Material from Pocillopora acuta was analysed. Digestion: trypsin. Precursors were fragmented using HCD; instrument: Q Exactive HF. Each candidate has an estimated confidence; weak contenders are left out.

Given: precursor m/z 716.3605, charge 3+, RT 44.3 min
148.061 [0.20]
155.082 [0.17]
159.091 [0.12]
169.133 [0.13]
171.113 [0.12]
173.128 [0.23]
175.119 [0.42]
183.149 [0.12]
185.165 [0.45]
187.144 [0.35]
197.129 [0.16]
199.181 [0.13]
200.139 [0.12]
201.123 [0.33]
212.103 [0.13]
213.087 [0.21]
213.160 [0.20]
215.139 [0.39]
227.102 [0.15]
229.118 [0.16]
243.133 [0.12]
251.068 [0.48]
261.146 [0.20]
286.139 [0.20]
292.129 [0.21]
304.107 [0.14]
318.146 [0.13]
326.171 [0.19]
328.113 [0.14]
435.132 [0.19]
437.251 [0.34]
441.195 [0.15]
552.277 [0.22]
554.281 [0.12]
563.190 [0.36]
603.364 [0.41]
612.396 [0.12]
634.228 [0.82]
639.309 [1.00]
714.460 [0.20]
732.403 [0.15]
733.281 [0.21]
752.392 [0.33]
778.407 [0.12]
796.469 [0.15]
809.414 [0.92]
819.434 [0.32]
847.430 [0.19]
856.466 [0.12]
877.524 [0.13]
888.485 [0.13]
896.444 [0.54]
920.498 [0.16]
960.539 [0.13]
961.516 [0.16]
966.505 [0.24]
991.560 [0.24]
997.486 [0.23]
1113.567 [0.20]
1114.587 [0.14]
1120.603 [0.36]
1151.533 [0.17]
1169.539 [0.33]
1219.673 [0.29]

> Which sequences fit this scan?
VLGPYTFSIGDTSGLSDYVR
Confidence in the match: near certain, 99%
Other candidates: none

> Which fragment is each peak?
175.119 is y1 | 185.165 is a2 | 213.160 is b2 | 286.139 is IGD internal | 318.146 is GPY internal | 437.251 is y3 | 552.277 is y4 | 639.309 is y5 | 752.392 is y6 | 778.407 is b7 | 809.414 is y7 | 847.430 is b8-H2O | 896.444 is y8 | 997.486 is y9 | 1151.533 is y11-H2O | 1169.539 is y11

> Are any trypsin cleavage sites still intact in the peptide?
None were missed.